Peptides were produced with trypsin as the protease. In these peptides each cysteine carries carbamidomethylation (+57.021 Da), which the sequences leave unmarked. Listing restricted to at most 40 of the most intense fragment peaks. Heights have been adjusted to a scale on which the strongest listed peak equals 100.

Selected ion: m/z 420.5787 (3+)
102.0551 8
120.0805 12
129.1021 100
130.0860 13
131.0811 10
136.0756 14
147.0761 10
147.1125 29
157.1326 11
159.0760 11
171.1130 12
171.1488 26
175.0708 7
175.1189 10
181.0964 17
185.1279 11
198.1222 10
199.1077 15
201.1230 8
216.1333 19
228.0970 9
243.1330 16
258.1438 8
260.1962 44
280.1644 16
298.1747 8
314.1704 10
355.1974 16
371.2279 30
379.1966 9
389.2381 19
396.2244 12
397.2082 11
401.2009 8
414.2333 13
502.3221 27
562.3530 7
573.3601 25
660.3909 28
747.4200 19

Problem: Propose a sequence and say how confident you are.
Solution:
- SKPTVSSAIELK (confidence 99%)

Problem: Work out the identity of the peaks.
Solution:
102.0551,immonium E
129.1021,y1-18
130.0860,y1-17
131.0811,int SA-28
147.0761,int SS-28
147.1125,y1
157.1326,int AI-28
159.0760,int SA
175.0708,int SS
185.1279,int AI
198.1222,b2-18
199.1077,b2-17
201.1230,int TV
216.1333,b2
243.1330,int IE
260.1962,y2
280.1644,int PTV-18
298.1747,int PTV
314.1704,int AIE
371.2279,y3-18
389.2381,y3
396.2244,b4-18
397.2082,b4-17
401.2009,int SAIE
414.2333,b4
502.3221,y4
573.3601,y5
660.3909,y6
747.4200,y7

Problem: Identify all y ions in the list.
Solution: y1, y2, y3, y4, y5, y6 and y7.

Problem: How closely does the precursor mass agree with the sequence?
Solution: That is an error of +0.8 ppm, since the calculated m/z is 420.5784.

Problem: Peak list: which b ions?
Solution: b2 and b4.

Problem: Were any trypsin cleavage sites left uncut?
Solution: None present.